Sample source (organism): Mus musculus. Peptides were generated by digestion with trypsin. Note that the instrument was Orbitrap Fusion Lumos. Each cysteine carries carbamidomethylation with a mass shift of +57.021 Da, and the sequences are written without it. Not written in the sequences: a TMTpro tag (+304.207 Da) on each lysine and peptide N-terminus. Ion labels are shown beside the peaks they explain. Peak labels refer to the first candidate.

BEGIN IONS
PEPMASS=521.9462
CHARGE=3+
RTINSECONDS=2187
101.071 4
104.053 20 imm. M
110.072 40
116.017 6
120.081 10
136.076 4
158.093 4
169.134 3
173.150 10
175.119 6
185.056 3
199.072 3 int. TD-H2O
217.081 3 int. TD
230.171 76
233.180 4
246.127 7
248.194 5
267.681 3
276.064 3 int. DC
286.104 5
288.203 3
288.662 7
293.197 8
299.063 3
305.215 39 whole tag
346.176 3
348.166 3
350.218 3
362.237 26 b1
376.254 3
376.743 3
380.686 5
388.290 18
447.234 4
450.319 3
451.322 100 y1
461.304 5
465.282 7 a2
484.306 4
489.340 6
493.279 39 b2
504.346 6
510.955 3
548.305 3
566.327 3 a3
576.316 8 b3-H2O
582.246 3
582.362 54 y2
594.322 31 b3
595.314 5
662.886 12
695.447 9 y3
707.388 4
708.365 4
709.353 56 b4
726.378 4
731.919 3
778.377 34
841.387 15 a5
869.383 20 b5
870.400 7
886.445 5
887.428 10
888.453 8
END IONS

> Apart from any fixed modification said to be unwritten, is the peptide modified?
Modifications to report: none.

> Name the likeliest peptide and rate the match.
GMTDCLMK (confident)

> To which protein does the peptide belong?
Mitochondrial glutamate carrier 2 (Slc25a18, Q9DB41), residues 52 to 59.